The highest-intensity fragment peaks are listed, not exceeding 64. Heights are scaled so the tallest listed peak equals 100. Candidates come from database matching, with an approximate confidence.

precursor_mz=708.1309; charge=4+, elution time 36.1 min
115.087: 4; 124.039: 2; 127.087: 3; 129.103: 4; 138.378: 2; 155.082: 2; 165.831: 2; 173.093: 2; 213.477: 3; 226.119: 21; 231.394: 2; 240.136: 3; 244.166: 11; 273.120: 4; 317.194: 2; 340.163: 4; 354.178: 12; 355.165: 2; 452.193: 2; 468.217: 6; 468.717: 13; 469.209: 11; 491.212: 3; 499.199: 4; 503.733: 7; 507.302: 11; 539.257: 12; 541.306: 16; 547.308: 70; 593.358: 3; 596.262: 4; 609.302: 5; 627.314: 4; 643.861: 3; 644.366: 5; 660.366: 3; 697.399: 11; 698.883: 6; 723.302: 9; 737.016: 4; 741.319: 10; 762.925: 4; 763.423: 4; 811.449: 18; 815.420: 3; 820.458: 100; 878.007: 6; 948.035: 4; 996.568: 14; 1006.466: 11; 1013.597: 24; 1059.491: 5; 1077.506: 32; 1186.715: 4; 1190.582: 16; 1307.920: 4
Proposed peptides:
1. GGGPAEGSAGPPAALPQQTATPETSVKKPK	fairly high, 90%
PTMs: none
Formula: C122H201N35O42
Calculated monoisotopic mass: 2828.4668 Da
Mass error: +9.8 ppm
Protein: Myosin light chain kinase 2, skeletal/cardiac muscle (MYLK2, Q9H1R3)
Location: 83-112
Stretches of unproven order: G1-A5, G7-G10, P16-Q18, T19-T21, P22-K28, P29-K30
Assigned peaks:
127.087 → internal-GP-CO
129.103 → y1-H2O
155.082 → internal-GP
173.093 → internal-TA
226.119 → internal-PQ
240.136 → internal-PAA
244.166 → y2
273.120 → internal-GSAG
340.163 → b5
354.178 → internal-PQQ
355.165 → internal-GPAE
469.209 → b6
507.302 → y9^2
547.308 → y15^3
627.314 → internal-PQQTAT
643.861 → y12^2
698.883 → y13-H2O^2
723.302 → b10-H2O
741.319 → b10
762.925 → y14-H2O^2
763.423 → y14-NH3^2
811.449 → y15-H2O^2
820.458 → y15^2
948.035 → y18^2
996.568 → y19^2
1006.466 → b13
1013.597 → y9
1059.491 → b14-H2O
1077.506 → b14
1190.582 → b15

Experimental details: Sample source (organism): Homo sapiens. Proteolytic enzyme: trypsin. The fragments were produced by HCD.